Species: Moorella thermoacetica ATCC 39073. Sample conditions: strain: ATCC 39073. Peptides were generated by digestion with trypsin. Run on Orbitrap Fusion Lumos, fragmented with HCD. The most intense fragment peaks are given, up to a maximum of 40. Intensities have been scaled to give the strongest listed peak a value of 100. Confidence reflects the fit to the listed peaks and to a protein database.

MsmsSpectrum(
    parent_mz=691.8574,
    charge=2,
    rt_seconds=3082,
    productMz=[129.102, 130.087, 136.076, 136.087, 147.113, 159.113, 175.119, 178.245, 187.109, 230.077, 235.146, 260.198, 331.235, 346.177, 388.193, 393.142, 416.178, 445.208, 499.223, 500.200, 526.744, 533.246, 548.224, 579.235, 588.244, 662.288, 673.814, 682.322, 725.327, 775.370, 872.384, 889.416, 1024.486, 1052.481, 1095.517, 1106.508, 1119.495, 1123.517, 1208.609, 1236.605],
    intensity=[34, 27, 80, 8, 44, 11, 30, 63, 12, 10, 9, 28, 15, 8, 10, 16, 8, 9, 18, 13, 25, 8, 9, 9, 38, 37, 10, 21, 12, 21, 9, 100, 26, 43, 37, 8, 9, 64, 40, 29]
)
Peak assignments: 147.113 -> y(1) +K, 260.198 -> y(2) +L, 331.235 -> y(3) +A, 533.246 -> b(4), 662.288 -> b(5) +E, 775.370 -> b(6) +L, 388.193 -> b(6)(2+), 889.416 -> b(7) +N, 445.208 -> b(7)(2+), 1052.481 -> b(8) +Y, 526.744 -> b(8)(2+), 1123.517 -> b(9) +A, 1236.605 -> b(10) +L, 129.102 -> y(1)-18, 130.087 -> y(1)-17, 1208.609 -> y(10)-18, 872.384 -> b(7)-17, 1106.508 -> b(9)-17, 1024.486 -> a(8), 1095.517 -> a(9), 136.076 -> imm(Y)
Peptide call: RDFNELNYALK [0.99]
PTMs: none | Molecular formula: C62H95N17O19 | Error: +0.9 ppm | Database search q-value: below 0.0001